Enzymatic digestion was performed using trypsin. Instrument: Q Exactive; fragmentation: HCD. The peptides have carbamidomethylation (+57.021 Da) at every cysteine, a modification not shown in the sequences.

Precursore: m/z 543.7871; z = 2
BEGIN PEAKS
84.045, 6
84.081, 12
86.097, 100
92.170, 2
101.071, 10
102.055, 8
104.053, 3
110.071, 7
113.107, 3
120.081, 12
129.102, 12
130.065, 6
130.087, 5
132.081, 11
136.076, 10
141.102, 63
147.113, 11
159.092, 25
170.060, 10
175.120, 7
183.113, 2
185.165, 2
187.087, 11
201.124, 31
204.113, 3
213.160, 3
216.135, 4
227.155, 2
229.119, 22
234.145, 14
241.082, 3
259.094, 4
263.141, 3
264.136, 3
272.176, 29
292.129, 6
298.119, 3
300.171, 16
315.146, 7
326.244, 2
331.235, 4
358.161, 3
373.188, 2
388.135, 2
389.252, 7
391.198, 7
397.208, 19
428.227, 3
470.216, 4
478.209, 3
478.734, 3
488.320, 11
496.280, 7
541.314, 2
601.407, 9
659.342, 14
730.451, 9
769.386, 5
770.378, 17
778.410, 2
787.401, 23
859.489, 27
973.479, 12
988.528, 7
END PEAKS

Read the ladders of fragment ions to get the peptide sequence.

Converting the precursor at m/z 543.7871 (2+) to neutral mass gives 1085.560 Da.

y series, read from the C-terminus, starting from water plus a proton (19.018):
y1 147.113: +128.095 = K
y2 234.145: +87.032 = S
y3 397.208: +163.063 = Y
y4 496.280: +99.072 = V
y5 659.342: +163.062 = Y
y6 787.401: +128.059 = Q
y7 973.479: +186.078 = W
Step from the final y ion to the whole peptide (MH+): 113.09 = L/I

b series, reading in from the N-terminus, initial value a proton (1.007):
b2 300.171: +299.164 = tentatively L/I + W, order unknown
b3 428.227: +128.056 = Q

The peptide IWQYVYSK is the match, with a theoretical mass of 1085.555 Da. The masses do not tell L from I, so that choice is not read from the ladders.

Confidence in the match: 0.99
Ion assignments: Q-NH3 immonium (84.045), K-NH3 immonium (84.081), L/I immonium (86.097), Q immonium (101.071), y1-H2O (129.102), y1-NH3 (130.087), Y immonium (136.076), y1 (147.113), W immonium (159.092), y2-H2O (216.135), y2 (234.145), YV internal (263.141), QY-CO internal (264.136), a2 (272.176), QY internal (292.129), b2 (300.171), WQ internal (315.146), QYV internal (391.198), y3 (397.208), b3 (428.227), WQY internal (478.209), y7-NH3^2 (478.734), y4 (496.280), y5 (659.342), y6-H2O (769.386), y6-NH3 (770.378), y6 (787.401), y7 (973.479)